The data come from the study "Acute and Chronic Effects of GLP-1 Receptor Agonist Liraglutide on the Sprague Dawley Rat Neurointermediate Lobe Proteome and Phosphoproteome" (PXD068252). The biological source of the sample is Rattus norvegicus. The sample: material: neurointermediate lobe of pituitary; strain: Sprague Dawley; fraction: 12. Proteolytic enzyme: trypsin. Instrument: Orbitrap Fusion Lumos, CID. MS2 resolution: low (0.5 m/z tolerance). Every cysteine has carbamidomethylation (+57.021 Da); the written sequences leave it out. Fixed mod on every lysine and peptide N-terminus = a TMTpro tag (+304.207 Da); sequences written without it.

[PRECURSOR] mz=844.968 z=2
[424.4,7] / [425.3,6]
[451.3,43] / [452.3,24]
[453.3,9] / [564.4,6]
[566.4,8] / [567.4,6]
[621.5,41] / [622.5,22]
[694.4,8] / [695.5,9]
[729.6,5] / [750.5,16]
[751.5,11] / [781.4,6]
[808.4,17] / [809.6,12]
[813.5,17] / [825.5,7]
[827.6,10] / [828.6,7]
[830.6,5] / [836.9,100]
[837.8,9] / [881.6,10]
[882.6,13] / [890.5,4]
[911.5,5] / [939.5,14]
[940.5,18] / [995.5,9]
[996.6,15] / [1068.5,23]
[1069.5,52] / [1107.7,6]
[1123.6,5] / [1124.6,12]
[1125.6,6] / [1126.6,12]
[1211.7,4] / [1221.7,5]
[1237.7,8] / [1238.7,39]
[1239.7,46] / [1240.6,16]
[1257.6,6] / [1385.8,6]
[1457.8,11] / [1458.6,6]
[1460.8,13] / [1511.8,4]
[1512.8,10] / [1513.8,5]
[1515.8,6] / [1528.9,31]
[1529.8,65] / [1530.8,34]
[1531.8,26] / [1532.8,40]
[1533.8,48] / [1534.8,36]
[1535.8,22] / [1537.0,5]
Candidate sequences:
#1 FNQNMEGLK (confidence 0.99)
PTMs: only the fixed ones; Chemical formula: C62[13C]14H123N15[15N]4O21S; Calculated mass: 1687.9213 Da; Share of listed intensity explained: 39%; Bonds covered: 8 of 8; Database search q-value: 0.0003; Protein: Apolipoprotein A-IV (Apoa4, P02651); Location: 190-198; Protein's organism: Rattus norvegicus; Measured neutral mass: 1687.921 Da; Stretches of unproven order: none
Explained peaks: 451.3 [y1], 564.4 [y2], 621.5 [y3], 750.5 [y4], 881.6 [y5], 995.5 [y6], 1123.6 [y7], 1237.7 [y8], 452.3 [b1], 566.4 [b2], 694.4 [b3], 808.4 [b4], 939.5 [b5], 1068.5 [b6], 1125.6 [b7], 1238.7 [b8], 1107.7 [b7-H2O], 1221.7 [b8-NH3], 424.4 [a1], 911.5 [a5], 836.9 [p-NH3^2], 453.3 [b1 M+1], 622.5 [y3 M+1]